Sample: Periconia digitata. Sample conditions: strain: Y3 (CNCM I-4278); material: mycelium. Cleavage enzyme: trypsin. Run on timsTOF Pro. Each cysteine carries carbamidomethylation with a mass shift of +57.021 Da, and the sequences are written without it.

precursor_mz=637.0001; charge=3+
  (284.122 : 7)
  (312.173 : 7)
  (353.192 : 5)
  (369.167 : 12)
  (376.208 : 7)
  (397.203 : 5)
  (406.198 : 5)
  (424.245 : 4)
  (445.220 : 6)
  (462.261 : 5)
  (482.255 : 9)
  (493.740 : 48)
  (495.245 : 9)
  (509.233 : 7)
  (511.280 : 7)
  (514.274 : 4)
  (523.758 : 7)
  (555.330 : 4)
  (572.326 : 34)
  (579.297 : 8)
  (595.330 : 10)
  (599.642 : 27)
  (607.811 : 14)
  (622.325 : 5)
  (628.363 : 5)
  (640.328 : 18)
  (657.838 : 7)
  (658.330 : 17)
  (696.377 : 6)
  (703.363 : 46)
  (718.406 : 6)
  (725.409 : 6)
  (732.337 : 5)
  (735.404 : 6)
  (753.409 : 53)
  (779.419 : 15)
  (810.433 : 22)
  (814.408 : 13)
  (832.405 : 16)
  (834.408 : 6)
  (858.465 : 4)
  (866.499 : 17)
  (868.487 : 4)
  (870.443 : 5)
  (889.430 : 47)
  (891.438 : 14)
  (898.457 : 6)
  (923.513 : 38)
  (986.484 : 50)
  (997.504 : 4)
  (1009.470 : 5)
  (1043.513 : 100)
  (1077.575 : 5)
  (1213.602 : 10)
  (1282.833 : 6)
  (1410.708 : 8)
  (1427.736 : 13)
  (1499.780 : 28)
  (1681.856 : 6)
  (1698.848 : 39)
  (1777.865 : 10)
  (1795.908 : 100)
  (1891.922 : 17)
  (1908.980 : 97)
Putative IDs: {"IPAEAITGLGPGEMFIHR": 0.99}
Elemental formula: C86H137N23O24S
Precursor mass error: -7.5 ppm
Intensity explained: 72%
Bonds covered: 14 of 17
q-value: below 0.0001
Protein match: Carbonic anhydrase (PDIGIT_LOCUS6564, A0A9W4UEG3)
Location: 139-156
Species: Periconia digitata
Order not fixed by the main ion series: E4-A5, F15-I16, H17-R18
Marked peaks:
int(PGE) 284.122
y2 312.173
y7++ 445.220
b5 482.255
y8++ 493.740
y4 572.326
b6 595.330
y12++ 657.838
b7 696.377
y5 703.363
a8 725.409
b8-H2O 735.404
b8 753.409
y15++ 814.408
y6 832.405
b9 866.499
y7 889.430
y17++ 898.457
b10 923.513
y8 986.484
y9 1043.513
b12 1077.575
y11 1213.602
y13-NH3 1410.708
y13 1427.736
y16-NH3 1681.856
y16 1698.848
y17-H2O 1777.865
y17 1795.908
parent 1908.980